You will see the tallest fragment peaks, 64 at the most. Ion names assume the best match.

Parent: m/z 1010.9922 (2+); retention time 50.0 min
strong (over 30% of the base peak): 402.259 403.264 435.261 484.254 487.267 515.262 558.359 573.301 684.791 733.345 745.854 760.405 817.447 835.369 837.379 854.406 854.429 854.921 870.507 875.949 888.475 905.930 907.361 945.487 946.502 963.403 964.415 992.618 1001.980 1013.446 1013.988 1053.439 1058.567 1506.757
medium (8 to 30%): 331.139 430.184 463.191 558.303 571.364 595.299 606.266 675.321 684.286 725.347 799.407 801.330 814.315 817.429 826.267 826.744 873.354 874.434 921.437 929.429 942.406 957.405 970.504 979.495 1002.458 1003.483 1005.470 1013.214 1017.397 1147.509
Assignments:
558.359 y5+
760.405 y7+ +SD
817.447 y8+ +G
888.475 y9+ +A
945.487 y10+ +G
1058.567 y11+ +L
1506.757 y15+
874.434 y18++ +GAI
331.139 b3+ +C[Carbamidomethyl]IG
515.262 b5+ +AI
733.345 b7+ +AM[Oxidation]
487.267 a5+
Match: C[Carbamidomethyl]IGAIAM[Oxidation]TELGAGSDLQGIK
Confidence: 0.99
Modified residues: carbamidomethylation on C1 and oxidation on M7
Molecular formula: C84H145N23O30S2
Calculated monoisotopic mass: 2019.9969 Da
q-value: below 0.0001
Neutral mass: 2019.970 Da

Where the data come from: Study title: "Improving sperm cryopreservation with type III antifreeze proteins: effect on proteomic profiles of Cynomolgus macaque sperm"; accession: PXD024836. Experimental condition: organism: Macaca fascicularis; material: sperm. Protease used: trypsin. Run on timsTOF Pro.